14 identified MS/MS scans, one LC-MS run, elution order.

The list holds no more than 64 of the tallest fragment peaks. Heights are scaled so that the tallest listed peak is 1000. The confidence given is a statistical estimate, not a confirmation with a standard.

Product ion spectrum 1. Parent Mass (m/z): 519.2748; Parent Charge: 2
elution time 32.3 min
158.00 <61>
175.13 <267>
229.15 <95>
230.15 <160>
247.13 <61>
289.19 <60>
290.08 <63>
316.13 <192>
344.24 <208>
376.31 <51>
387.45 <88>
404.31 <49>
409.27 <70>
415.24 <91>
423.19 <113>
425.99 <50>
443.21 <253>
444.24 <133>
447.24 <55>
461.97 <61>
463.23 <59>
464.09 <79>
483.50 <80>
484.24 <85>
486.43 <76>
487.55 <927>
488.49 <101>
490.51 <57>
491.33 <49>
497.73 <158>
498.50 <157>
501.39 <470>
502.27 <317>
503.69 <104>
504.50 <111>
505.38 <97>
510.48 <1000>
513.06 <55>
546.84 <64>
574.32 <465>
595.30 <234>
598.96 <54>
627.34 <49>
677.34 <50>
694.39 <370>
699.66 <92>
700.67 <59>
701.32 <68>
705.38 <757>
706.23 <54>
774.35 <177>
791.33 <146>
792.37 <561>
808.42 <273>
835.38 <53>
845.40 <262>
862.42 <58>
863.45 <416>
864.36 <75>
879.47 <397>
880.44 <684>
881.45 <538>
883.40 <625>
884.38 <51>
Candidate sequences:
  [+229.1629]-NVMMSAR - 99%
Calculated mass: 1036.5361 Da
Protein match: Protein SDA1 homolog (SDAD1, Q9NVU7)
Identified fragments: 175.13 y1; 595.30 y5; 694.39 y6; 344.24 b1; 443.21 b2; 574.32 b3; 705.38 b4; 792.37 b5; 863.45 b6; 229.15 y2-17; 447.24 y4-17; 774.35 b5-18; 845.40 b6-18; 415.24 a2; 316.13 a1 or y3-17; 510.48 precursor-18^2; 706.23 b4 13C; 864.36 b6 13C

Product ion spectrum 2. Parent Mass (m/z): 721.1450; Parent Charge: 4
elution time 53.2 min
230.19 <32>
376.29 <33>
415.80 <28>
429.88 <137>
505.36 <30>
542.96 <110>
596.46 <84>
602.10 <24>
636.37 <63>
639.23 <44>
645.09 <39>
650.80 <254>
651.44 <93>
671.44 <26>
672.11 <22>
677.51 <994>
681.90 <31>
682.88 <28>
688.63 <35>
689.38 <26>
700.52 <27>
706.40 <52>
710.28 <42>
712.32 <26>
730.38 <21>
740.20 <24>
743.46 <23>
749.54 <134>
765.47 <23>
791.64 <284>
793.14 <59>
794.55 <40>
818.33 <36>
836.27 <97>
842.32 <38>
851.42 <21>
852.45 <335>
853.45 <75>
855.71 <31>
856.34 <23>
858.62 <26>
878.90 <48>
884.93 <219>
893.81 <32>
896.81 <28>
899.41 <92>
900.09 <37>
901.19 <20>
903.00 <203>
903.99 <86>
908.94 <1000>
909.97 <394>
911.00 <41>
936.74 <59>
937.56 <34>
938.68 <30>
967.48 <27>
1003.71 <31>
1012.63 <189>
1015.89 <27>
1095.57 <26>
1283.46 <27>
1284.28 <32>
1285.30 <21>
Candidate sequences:
  [+229.1629]-SLAK[+229.1629]PETDK[+229.1629]EQDSEMEK[+229.1629] - 99%
Calculated mass: 2880.5562 Da
Protein match: Nuclear autoantigenic sperm protein (NASP, P49321)
Identified fragments: 376.29 y1; 505.36 y2; 636.37 y3; 765.47 y4; 852.45 y5; 967.48 y6; 1095.57 y7; 791.64 y9^2; 899.41 y11^2; 1012.63 y13^2; 1283.46 y16^2; 858.62 b4; 429.88 b4^2; 542.96 b6^2; 650.80 b8^2; 596.46 b10^3; 677.51 b12^3; 749.54 b14^3; 836.27 b16^3; 884.93 b10-18^2; 853.45 y5 13C

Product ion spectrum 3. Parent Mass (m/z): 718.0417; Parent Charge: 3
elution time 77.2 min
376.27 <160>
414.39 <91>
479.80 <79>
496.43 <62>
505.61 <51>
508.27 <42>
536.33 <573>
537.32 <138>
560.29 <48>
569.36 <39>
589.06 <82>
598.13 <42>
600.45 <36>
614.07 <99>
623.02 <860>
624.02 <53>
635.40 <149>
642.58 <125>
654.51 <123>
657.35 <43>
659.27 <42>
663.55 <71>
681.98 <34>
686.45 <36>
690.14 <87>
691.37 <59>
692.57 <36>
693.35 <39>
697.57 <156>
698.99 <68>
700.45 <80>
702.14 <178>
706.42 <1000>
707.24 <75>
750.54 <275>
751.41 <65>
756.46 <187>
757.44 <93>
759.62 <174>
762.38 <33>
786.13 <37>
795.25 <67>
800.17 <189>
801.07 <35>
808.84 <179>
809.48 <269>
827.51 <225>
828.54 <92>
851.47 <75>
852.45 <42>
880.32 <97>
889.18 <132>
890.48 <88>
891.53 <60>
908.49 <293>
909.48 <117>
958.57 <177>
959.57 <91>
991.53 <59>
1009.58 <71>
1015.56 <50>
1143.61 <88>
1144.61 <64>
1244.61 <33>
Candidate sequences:
  [+229.1629]-AADIGVAMGQTGTDVC[+57.0215]K[+229.1629] - 99%
Calculated mass: 2151.1070 Da
Protein match: Calcium-transporting ATPase type 2C member 1 (ATP2C1, P98194)
Identified fragments: 376.27 y1; 536.33 y2; 635.40 y3; 851.47 y5; 908.49 y6; 1009.58 y7; 569.36 y8^2; 663.55 y10^2; 698.99 y11^2; 600.45 b4; 657.35 b5; 756.46 b6; 827.51 b7; 414.39 b7^2; 958.57 b8; 479.80 b8^2; 1015.56 b9; 508.27 b9^2; 1143.61 b10; 1244.61 b11; 623.02 b11^2; 702.14 b13^2; 759.62 b14^2; 808.84 b15^2; 889.18 b16^2; 890.48 y6-18; 991.53 y7-18; 654.51 y10-18^2; 614.07 b11-18^2; 642.58 b12-18^2; 800.17 b15-18^2; 750.54 y4 or b14-18^2; 537.32 y2 13C; 757.44 b6 13C; 828.54 b7 13C; 852.45 y5 13C; 891.53 y6-18 13C; 909.48 y6 13C; 959.57 b8 13C; 1144.61 b10 13C

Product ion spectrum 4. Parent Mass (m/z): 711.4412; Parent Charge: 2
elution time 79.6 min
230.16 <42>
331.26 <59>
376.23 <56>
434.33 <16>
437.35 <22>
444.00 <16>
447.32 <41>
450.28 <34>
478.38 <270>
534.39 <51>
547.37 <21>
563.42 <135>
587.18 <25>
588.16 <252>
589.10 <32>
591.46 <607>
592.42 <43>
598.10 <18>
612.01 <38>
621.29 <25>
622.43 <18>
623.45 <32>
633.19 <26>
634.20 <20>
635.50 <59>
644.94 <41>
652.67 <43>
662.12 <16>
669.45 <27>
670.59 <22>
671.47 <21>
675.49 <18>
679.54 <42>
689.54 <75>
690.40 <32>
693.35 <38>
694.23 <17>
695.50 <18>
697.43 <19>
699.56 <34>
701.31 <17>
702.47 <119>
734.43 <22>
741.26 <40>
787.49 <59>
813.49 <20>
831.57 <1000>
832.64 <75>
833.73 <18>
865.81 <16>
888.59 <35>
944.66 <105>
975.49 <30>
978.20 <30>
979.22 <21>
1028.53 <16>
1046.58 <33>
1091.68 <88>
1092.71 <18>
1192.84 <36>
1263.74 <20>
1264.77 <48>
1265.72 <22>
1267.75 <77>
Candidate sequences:
  [+229.1629]-TFIPVTSAK[+229.1629] - 99%
Calculated mass: 1420.8695 Da
Protein match: CD44 antigen (CD44, P16070)
Identified fragments: 376.23 y1; 447.32 y2; 534.39 y3; 635.50 y4; 734.43 y5; 831.57 y6; 944.66 y7; 1091.68 y8; 331.26 b1; 478.38 b2; 591.46 b3; 787.49 b5; 888.59 b6; 975.49 b7; 1046.58 b8; 450.28 a2; 563.42 a3; 702.47 precursor-18^2; 592.42 b3 13C; 832.64 y6 13C; 1092.71 y8 13C

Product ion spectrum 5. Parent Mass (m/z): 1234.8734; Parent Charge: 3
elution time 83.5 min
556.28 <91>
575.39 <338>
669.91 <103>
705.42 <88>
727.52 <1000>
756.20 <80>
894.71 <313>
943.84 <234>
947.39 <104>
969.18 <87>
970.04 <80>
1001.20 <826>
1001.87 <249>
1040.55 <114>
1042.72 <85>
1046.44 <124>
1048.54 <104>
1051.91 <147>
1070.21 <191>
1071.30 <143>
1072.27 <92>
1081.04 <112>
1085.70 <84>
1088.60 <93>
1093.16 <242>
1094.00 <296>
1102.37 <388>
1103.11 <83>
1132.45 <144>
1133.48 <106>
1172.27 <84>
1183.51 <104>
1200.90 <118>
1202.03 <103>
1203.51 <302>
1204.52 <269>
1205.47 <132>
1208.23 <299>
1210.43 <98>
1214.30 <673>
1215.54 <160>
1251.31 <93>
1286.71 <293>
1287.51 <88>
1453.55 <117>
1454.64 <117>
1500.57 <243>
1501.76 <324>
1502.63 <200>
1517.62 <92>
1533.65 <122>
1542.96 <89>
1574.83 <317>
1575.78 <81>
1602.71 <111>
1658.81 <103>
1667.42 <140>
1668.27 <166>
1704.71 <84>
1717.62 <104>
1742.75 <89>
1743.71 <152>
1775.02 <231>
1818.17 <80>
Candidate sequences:
  [+229.1629]-TEDSIRDYEDGM[+15.9949]EVDTTPTVAGQFEDADVDH - 99%
Calculated mass: 3701.6002 Da
Protein match: Methylosome subunit pICln (CLNS1A, P54105)
Identified fragments: 556.28 y5; 947.39 y8; 1132.45 y10; 1203.51 y11; 1500.57 y14; 575.39 b3; 1046.44 b7; 669.91 b9^2; 1453.55 b10; 727.52 b10^2; 756.20 b11^2; 1001.20 b15^2; 1051.91 b16^2; 1102.37 b17^2; 1200.90 b19^2; 1667.42 b28^2; 1093.16 b17-18^2; 1133.48 y10 13C; 1204.52 y11 13C; 1454.64 b10 13C

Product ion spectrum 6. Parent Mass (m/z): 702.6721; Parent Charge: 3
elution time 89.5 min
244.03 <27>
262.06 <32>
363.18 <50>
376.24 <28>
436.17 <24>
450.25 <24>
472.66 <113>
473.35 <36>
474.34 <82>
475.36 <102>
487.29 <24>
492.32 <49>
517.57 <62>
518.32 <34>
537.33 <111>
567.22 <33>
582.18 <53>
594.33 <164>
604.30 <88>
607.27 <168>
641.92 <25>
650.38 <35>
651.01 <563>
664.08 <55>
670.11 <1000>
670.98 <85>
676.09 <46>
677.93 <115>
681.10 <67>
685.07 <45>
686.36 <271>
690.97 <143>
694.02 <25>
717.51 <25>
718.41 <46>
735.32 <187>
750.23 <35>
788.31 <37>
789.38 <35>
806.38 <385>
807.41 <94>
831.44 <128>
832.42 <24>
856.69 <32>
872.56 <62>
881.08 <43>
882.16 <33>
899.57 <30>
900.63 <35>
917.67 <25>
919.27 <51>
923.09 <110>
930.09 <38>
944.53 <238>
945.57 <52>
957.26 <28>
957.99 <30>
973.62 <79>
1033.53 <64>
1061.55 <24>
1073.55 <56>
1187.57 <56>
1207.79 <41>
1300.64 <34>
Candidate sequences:
  [+229.1629]-EDEDLIENLAQDETSR - 99%
Calculated mass: 2104.9963 Da
Protein match: Protein Mdm4 (MDM4, O15151)
Identified fragments: 363.18 y3; 492.32 y4; 607.27 y5; 735.32 y6; 806.38 y7; 1033.53 y9; 474.34 b2; 831.44 b5; 944.53 b6; 1073.55 b7; 537.33 b7^2; 1187.57 b8; 594.33 b8^2; 1300.64 b9; 651.01 b9^2; 872.56 b13^2; 923.09 b14^2; 788.31 y7-18; 641.92 b9-18^2; 807.41 y7 13C; 832.42 b5 13C; 945.57 b6 13C

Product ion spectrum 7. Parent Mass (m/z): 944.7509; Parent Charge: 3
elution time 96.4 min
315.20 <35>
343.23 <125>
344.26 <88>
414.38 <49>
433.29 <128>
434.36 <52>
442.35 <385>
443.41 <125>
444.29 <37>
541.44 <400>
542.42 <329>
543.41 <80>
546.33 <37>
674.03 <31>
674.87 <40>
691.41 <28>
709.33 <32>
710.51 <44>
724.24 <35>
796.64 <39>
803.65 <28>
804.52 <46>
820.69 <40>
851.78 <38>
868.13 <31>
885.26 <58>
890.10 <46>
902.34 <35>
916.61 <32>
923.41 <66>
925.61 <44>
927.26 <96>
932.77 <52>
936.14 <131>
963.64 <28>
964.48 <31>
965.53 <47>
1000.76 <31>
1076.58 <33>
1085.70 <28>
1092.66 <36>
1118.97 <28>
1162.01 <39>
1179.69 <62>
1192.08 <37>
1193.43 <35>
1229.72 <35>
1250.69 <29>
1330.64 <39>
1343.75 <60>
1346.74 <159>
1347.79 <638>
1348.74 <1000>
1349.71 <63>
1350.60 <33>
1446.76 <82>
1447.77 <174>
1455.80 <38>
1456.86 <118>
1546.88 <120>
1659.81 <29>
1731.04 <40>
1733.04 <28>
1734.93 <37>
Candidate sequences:
  [+229.1629]-ALEEDEEM[+15.9949]WFNEDEEEEGK[+229.1629] - 90%
Calculated mass: 2831.2373 Da
Protein match: Serine/threonine-protein phosphatase 4 regulatory subunit 3B (PPP4R3B, Q5MIZ7)
Identified fragments: 433.29 y2; 691.41 y4; 1193.43 y8; 414.38 b2; 916.61 b6; 434.36 y2 13C

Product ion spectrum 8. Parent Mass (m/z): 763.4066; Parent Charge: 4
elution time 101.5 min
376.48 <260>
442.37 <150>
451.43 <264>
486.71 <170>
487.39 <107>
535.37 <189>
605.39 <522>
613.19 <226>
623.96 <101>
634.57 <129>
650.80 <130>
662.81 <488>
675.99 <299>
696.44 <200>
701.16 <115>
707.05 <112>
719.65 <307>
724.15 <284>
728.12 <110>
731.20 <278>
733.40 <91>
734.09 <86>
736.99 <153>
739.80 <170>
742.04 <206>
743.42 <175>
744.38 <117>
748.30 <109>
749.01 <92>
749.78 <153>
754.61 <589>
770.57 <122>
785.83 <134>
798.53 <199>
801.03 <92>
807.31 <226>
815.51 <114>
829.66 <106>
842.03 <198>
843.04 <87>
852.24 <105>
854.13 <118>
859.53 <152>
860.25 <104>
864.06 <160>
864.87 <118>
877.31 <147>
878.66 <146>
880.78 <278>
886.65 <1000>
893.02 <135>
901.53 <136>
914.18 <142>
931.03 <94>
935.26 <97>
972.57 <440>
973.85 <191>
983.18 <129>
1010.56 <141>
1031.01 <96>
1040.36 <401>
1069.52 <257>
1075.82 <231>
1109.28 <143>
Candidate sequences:
  [+229.1629]-TAPTSTIAPGVVMASSPALPTQPAEEAAR - 90%
Calculated mass: 3049.5957 Da
Protein match: Cyclic AMP-responsive element-binding protein 1 (CREB1, P16220)
Identified fragments: 743.42 y7; 1069.52 y10; 675.99 y13^2; 719.65 y14^2; 864.06 y17^2; 1075.82 y22^2; 901.53 b7; 935.26 b18^2; 798.53 y16^2 or b15-18^2; 972.57 b8 or y9; 1040.36 b20^2 or y21^2

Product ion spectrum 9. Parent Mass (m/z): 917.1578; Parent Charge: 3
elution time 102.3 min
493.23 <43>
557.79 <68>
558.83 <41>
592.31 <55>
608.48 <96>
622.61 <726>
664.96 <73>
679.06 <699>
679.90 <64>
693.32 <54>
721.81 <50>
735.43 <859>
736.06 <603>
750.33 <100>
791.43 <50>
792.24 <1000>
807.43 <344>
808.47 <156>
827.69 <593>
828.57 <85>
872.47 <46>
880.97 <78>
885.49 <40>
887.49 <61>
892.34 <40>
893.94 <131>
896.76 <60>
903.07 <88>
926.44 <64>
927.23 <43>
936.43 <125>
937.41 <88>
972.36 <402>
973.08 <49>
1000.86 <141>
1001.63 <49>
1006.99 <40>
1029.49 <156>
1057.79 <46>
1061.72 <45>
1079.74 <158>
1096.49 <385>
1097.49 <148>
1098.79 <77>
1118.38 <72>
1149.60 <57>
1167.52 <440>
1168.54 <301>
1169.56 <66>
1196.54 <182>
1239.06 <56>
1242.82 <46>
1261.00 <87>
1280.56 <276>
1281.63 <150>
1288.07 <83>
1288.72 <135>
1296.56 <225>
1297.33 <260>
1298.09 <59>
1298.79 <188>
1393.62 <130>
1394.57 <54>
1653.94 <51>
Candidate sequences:
  [+229.1629]-EGVLK[+229.1629]EEILLAC[+57.0215]EGGTGTC[+57.0215]VR - 99%
Calculated mass: 2748.4556 Da
Protein match: Adipose-secreted signaling protein (ADISSP, Q9GZN8)
Identified fragments: 592.31 y5; 693.32 y6; 750.33 y7; 807.43 y8; 936.43 y9; 1096.49 y10; 1167.52 y11; 1280.56 y12; 1393.62 y13; 1061.72 y17^2; 1118.38 y18^2; 1196.54 y20^2; 557.79 b6^2; 622.61 b7^2; 679.06 b8^2; 735.43 b9^2; 792.24 b10^2; 1653.94 b11; 827.69 b11^2; 972.36 b13^2; 1000.86 b14^2; 1029.49 b15^2; 1079.74 b16^2; 1288.07 b20^2; 808.47 y8 13C; 937.41 y9 13C; 1097.49 y10 13C; 1168.54 y11 13C; 1281.63 y12 13C; 1394.57 y13 13C

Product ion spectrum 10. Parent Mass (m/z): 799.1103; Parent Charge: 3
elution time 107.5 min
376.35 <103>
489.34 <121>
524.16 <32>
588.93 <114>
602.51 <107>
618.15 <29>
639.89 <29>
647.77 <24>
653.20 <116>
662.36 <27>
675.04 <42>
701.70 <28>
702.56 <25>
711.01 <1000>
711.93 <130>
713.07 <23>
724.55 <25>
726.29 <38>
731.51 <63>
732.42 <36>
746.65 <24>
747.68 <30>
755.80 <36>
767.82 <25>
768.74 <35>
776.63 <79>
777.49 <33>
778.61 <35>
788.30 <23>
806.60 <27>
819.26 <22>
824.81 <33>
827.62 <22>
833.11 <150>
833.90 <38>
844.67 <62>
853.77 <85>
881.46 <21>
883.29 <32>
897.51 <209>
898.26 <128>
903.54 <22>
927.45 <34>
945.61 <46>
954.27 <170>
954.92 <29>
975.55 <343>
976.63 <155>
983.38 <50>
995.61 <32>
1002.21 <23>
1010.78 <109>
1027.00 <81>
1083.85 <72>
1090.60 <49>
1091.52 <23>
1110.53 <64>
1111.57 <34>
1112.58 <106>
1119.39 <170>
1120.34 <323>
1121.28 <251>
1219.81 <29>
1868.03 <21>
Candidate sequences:
  [+229.1629]-NSC[+57.0215]VK[+229.1629]EEDMLELLK[+229.1629] - 99%
Calculated mass: 2394.3107 Da
Protein match: General transcription factor IIE subunit 1 (GTF2E1, P29083)
Identified fragments: 376.35 y1; 489.34 y2; 602.51 y3; 731.51 y4; 975.55 y6; 1090.60 y7; 1219.81 y8; 675.04 y9^2; 853.77 y10^2; 983.38 y12^2; 1027.00 y13^2; 588.93 b6^2; 653.20 b7^2; 711.01 b8^2; 776.63 b9^2; 833.11 b10^2; 897.51 b11^2; 954.27 b12^2; 1010.78 b13^2; 827.62 y5-17; 662.36 a4; 732.42 y4 13C; 976.63 y6 13C; 1091.52 y7 13C

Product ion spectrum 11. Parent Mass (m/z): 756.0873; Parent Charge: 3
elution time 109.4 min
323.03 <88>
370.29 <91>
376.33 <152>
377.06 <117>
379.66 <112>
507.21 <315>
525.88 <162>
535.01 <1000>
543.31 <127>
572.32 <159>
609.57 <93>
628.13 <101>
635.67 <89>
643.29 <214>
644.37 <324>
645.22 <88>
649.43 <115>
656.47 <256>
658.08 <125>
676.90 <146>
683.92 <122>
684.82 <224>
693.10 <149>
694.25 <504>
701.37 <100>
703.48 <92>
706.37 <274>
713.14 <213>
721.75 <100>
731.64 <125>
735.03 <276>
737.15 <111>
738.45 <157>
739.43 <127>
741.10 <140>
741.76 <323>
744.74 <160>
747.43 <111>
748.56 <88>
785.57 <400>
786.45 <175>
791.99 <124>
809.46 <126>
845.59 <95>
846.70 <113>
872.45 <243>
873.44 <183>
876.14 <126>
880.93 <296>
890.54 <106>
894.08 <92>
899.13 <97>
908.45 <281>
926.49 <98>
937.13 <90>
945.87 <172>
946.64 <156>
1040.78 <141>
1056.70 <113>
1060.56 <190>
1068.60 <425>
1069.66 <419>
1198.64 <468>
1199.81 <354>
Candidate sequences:
  [+229.1629]-VVDIELNGEPVDLHMK[+229.1629] - 99%
Calculated mass: 2265.2444 Da
Protein match: Phosphatidate phosphatase LPIN3 (LPIN3, Q9BQK8)
Identified fragments: 376.33 y1; 507.21 y2; 644.37 y3; 872.45 y5; 1068.60 y7; 628.13 y9^2; 684.82 y10^2; 741.76 y11^2; 543.31 b3; 656.47 b4; 785.57 b5; 1198.64 b9; 880.93 b14^2; 937.13 b15-18^2; 535.01 y7^2 or b8^2; 645.22 y3 13C; 786.45 b5 13C; 1199.81 b9 13C

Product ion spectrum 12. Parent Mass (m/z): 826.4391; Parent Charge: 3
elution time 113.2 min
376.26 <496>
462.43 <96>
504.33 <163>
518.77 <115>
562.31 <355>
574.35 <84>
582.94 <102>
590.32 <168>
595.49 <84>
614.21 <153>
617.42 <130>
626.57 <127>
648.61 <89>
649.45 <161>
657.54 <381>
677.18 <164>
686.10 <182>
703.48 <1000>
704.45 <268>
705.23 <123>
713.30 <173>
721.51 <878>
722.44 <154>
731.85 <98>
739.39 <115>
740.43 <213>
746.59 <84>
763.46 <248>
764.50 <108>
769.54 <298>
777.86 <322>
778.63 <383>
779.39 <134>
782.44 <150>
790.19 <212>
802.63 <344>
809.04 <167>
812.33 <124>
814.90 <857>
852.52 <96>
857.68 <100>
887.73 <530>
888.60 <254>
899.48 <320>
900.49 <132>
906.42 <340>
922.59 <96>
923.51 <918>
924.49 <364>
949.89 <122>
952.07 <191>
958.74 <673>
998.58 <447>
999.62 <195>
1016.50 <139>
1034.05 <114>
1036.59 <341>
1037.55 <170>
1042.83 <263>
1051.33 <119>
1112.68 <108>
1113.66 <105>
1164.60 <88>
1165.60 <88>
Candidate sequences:
  [+229.1629]-C[+57.0215]SLLPVVNNSGAIC[+57.0215]NSWK[+229.1629] - 99%
Calculated mass: 2476.2972 Da
Protein match: Mediator of RNA polymerase II transcription subunit 23 (MED23, Q9ULK4)
Identified fragments: 376.26 y1; 562.31 y2; 649.45 y3; 763.46 y4; 923.51 y5; 462.43 y5^2; 1036.59 y6; 518.77 y6^2; 1164.60 y8; 582.94 y8^2; 626.57 y9^2; 740.43 y11^2; 790.19 y12^2; 887.73 y14^2; 590.32 b3; 703.48 b4; 899.48 b6; 998.58 b7; 1112.68 b8; 657.54 b10^2; 686.10 b11^2; 721.51 b12^2; 777.86 b13^2; 958.74 b16^2; 782.44 b5-18; 704.45 b4 13C; 764.50 y4 13C; 900.49 b6 13C; 924.49 y5 13C; 999.62 b7 13C; 1037.55 y6 13C

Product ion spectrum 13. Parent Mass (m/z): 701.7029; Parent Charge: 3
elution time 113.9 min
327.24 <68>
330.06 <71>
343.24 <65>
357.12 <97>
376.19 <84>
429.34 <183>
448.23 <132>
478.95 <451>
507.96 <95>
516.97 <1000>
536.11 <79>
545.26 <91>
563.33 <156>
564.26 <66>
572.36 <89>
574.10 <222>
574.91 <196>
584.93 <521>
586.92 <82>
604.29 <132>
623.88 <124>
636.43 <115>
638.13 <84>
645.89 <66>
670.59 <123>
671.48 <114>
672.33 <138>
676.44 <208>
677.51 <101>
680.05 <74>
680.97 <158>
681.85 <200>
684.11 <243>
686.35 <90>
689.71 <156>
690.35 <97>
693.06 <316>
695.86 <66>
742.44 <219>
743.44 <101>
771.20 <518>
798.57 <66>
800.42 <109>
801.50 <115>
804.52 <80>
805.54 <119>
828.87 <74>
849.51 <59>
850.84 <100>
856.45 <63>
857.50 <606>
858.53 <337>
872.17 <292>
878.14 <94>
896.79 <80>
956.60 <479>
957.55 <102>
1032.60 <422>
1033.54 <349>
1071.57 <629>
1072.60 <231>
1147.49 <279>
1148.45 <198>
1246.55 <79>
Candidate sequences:
  [+229.1629]-IGASLADVDPMQLDSSVR - 99%
Calculated mass: 2102.0881 Da
Protein match: ATPase family AAA domain-containing protein 2 (ATAD2, Q6PL18)
Identified fragments: 448.23 y4; 563.33 y5; 676.44 y6; 804.52 y7; 1032.60 y9; 516.97 y9^2; 1147.49 y10; 1246.55 y11; 623.88 y11^2; 742.44 b6; 857.50 b7; 956.60 b8; 478.95 b8^2; 1071.57 b9; 584.93 b10^2; 771.20 b13^2; 545.26 y5-18; 507.96 y9-18^2; 672.33 y12-18^2; 872.17 b15^2 or y17-18^2; 695.86 precursor-18^3; 564.26 y5 13C; 677.51 y6 13C; 743.44 b6 13C; 858.53 b7 13C; 957.55 b8 13C; 1033.54 y9 13C; 1072.60 b9 13C; 1148.45 y10 13C

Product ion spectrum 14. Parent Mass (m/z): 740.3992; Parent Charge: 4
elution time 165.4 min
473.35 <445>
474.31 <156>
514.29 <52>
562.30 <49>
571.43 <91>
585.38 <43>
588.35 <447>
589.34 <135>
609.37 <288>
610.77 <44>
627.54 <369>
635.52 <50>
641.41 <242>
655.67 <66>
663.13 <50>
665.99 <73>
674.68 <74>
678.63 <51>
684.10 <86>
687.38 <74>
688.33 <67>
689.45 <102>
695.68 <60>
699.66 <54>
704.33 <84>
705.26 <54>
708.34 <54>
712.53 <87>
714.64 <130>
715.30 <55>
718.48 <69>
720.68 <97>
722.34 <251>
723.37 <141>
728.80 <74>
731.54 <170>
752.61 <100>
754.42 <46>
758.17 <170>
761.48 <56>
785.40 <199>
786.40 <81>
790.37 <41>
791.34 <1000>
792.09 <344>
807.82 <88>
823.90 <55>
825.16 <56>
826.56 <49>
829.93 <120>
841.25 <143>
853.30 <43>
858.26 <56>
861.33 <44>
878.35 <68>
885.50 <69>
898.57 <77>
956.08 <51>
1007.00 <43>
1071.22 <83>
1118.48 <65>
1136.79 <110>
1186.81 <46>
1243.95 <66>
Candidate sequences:
  [+229.1629]-ELEALIQNLDNVVEDSM[+15.9949]LVDPK[+229.1629] - 90%
Calculated mass: 2957.5673 Da
Protein match: Vigilin (HDLBP, Q00341)
Identified fragments: 473.35 y2; 588.35 y3; 687.38 y4; 689.45 y10^2; 785.40 b5; 898.57 b6; 627.54 b9^2; 791.34 b12^2; 841.25 b13^2; 1136.79 b18^2; 1071.22 b17-18^2; 474.31 y2 13C; 589.34 y3 13C; 786.40 b5 13C

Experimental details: Source organism: Homo sapiens. Experimental condition: fraction: 2. The proteins had been digested by trypsin. Recorded with CID fragmentation (instrument: Orbitrap Fusion Lumos). Fragment masses are of low resolution, good to about 0.5 m/z.